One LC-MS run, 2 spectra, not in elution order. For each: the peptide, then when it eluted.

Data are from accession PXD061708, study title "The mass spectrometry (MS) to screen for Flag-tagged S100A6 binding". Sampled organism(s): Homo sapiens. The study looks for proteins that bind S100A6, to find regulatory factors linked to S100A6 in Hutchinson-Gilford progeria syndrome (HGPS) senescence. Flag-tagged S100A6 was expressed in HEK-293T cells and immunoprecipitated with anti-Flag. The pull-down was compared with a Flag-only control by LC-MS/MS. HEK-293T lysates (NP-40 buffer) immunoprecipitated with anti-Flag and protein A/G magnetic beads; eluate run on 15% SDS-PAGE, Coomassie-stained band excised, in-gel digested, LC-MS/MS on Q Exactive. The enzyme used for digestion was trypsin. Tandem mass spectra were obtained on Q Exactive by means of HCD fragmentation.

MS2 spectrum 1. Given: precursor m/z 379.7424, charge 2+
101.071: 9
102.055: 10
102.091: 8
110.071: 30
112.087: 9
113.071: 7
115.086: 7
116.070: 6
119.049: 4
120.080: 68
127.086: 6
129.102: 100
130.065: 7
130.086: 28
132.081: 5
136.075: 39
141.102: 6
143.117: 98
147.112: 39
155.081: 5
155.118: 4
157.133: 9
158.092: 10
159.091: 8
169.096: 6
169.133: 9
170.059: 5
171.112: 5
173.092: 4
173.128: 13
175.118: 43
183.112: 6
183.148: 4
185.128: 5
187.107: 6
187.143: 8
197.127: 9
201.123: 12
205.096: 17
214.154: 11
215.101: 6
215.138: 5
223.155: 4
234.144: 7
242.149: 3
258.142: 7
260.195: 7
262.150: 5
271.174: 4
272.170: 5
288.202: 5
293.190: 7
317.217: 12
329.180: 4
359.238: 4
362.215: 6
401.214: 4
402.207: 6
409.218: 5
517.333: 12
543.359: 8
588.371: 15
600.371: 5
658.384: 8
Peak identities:
y1	147.11
y2	260.20
y3	317.22
y5	517.33
y6	588.37
b1	171.11
b2	242.15
b3	329.18
y1-H2O	129.10
y1-NH3	130.09
a1	143.12
a2	214.15
int. SLG	258.14
Plausible peptides:
1. [Carbamidomethyl]-LASLGLK (90%)
tR = 26.2 min

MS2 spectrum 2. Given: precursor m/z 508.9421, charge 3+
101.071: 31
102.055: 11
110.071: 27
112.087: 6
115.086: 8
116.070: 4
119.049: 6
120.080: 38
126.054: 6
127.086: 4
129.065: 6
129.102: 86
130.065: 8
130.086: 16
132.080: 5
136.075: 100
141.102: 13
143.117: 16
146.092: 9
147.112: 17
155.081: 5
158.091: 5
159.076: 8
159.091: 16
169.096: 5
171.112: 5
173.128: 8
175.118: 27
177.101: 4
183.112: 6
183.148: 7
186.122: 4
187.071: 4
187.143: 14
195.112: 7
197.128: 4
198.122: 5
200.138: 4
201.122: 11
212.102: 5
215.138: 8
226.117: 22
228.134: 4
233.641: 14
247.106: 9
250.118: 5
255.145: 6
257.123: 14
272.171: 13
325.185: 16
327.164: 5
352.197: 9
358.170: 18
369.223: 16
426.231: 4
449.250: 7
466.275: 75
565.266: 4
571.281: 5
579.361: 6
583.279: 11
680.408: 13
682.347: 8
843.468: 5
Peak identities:
y1	175.12
y2	272.17
y3	369.22
y4	466.28
y4(2+)	233.64
y5	579.36
y6	680.41
y7	843.47
b1	129.07
b2	257.12
b3	358.17
b5	583.28
b6	682.35
y1-NH3	158.09
y2-NH3	255.15
y3-NH3	352.20
y4-NH3	449.25
b5-H2O	565.27
a1	101.07
int. TI-CO	187.14
int. PP	195.11
int. TI-H2O	197.13
int. PQ-CO	198.12
int. QV-CO	200.14
int. TI	215.14
int. PQ	226.12
int. QV	228.13
int. PQV	325.19
int. QTP	327.16
int. TPQV	426.23
immonium R-NH3	112.09
immonium Y	136.08
Plausible peptides:
1. [Carbamidomethyl]-AQTPQVYTIPPPR (90%)
tR = 28.7 min